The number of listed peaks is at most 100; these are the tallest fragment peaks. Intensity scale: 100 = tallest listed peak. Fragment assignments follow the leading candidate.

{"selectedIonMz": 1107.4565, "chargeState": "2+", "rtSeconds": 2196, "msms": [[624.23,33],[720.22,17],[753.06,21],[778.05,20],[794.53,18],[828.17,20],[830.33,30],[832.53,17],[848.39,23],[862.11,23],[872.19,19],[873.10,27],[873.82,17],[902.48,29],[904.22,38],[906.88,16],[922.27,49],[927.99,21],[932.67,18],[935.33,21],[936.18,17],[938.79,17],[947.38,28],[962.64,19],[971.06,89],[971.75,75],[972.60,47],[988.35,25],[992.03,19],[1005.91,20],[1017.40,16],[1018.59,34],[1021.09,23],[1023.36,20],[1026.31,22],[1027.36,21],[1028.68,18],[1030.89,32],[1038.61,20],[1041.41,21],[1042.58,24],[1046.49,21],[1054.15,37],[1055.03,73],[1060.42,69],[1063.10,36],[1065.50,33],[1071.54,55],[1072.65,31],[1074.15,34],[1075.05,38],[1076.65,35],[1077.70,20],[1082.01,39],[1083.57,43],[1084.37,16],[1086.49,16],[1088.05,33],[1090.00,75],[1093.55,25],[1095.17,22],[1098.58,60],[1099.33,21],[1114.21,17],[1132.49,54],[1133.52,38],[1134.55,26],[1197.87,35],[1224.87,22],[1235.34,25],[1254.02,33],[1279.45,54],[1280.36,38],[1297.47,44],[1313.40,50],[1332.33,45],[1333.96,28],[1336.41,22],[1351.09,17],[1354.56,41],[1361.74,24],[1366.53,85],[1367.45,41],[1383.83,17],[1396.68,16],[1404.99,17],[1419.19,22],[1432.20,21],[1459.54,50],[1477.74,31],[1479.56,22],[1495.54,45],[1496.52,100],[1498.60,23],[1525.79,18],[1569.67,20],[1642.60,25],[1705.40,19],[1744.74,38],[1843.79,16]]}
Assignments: [(624.23, "y5"), (902.48, "y7"), (1017.40, "y8"), (1132.49, "y9"), (1279.45, "y10"), (1366.53, "y11"), (1495.54, "y12"), (1642.60, "y13"), (1843.79, "y15"), (922.27, "y15++"), (971.06, "y16++"), (848.39, "b8"), (935.33, "b9"), (1459.54, "b13"), (830.33, "b8-H2O"), (1098.58, "prec-H2O++"), (1133.52, "y9 13C"), (1280.36, "y10 13C"), (1367.45, "y11 13C")]
Candidate peptides:
* TGDPNSFESFDDFMDAYQK 99%
Molecular formula: C97H132N22O36S | Calculated monoisotopic mass: 2212.8895 Da | Bonds covered: 11 of 18 | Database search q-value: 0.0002 | Neutral mass: 2212.898 Da | Order not fixed by the main ion series: T1-D3, N5-S6, D15-K19

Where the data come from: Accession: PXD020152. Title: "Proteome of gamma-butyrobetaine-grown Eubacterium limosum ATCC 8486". The sample comes from Eubacterium limosum. Sample details: strain: ATCC 8486; genome: CP019962.1; material: cells; treatment: gamma-butyrobetaine as growth substrate; dose: 50 mM; medium: defined anaerobic low salt medium. The proteins were cleaved with trypsin. Source instrument: Orbitrap Fusion. MS2 resolution: low (0.5 m/z tolerance).